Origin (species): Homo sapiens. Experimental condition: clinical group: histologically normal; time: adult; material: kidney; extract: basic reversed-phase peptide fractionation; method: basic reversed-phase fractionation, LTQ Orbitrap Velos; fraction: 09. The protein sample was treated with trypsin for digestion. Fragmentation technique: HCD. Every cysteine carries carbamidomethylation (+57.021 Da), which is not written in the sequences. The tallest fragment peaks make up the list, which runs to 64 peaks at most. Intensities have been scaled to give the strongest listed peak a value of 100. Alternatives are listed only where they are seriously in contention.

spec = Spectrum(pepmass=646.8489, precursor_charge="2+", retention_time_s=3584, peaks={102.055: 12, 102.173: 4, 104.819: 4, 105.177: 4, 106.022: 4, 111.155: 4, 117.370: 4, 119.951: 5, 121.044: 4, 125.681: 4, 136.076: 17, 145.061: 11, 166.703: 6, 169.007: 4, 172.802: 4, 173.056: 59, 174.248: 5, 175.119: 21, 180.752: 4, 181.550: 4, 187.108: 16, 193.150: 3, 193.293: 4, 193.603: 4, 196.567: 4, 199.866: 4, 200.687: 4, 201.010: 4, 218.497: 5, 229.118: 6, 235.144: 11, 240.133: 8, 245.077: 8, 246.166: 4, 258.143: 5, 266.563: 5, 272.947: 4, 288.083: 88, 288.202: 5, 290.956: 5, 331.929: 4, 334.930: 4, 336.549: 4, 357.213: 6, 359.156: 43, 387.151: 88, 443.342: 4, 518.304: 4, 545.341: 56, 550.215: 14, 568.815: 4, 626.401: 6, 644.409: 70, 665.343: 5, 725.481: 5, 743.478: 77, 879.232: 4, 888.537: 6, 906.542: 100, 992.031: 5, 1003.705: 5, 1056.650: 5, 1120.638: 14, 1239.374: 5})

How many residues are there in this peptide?
11 amino acid residues.

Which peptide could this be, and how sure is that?
[Carbamyl]-EDVYVVGTVLR, 99%

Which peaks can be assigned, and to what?
175.119 = y1, 288.202 = y2, 545.341 = y5, 644.409 = y6, 743.478 = y7, 906.542 = y8, 1120.638 = y10, 173.056 = b1, 288.083 = b2, 387.151 = b3, 550.215 = b4, 626.401 = y6-18, 888.537 = y8-18, 145.061 = a1, 359.156 = a3, 240.133 = internal VGT-18, 258.143 = internal VGT, 357.213 = internal VVGT, 102.055 = Imm-E, 136.076 = Imm-Y